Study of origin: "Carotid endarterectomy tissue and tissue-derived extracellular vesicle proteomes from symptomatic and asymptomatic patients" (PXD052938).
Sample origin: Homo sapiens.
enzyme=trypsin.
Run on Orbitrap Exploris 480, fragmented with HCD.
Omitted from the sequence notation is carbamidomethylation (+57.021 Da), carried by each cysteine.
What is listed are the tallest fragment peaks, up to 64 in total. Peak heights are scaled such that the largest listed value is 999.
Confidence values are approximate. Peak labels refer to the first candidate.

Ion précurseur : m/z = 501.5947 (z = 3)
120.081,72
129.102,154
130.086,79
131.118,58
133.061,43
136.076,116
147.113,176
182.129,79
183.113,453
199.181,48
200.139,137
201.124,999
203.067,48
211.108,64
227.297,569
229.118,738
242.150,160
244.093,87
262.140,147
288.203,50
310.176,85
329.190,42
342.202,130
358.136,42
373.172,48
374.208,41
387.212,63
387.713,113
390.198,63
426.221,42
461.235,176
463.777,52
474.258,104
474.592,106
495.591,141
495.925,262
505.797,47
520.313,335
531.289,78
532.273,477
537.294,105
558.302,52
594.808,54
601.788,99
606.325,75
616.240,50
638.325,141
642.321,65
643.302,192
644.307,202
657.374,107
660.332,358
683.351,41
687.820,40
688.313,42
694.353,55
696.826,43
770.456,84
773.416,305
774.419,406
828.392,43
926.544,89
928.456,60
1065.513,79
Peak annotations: y1-H2O 129.102; y1-NH3 130.086; Y immonium 136.076; y1 147.113; a2 200.139; b2-NH3 211.108; y2 310.176; y5 2+ 329.190; internal-PLY 374.208; y8 2+ 463.777; precursor-H2O 3+ 495.591; y4 520.313; y9 2+ 537.294; y10 2+ 594.808; y11-CH4SO 2+ 606.325; b6-H2O 616.240; y11 2+ 638.325; y5 657.374; y6 770.456; b8-H2O 828.392; y8 926.544
Possible sequences:
- QVSDM[Oxidation]GVIHPLYK	secure, 99%
Modifications: oxidation on M5 | Formula: C67H107N17O20S | Precursor error: +1.6 ppm | Matched intensity: 23% | Backbone bonds with an ion: 9 of 12 | Protein match: Beta-sarcoglycan (SGCB, Q16585) | Species: Homo sapiens | Precursor neutral mass: 1501.762 Da
Further peaks fit a co-eluting peptide: DLLQAAQDK, charge 2, m/z 501.27; its peaks: b2 229.118; y2 262.140; b3 342.202; y3 390.198; y4 461.235; y5 532.273; y6 660.332; y7 773.416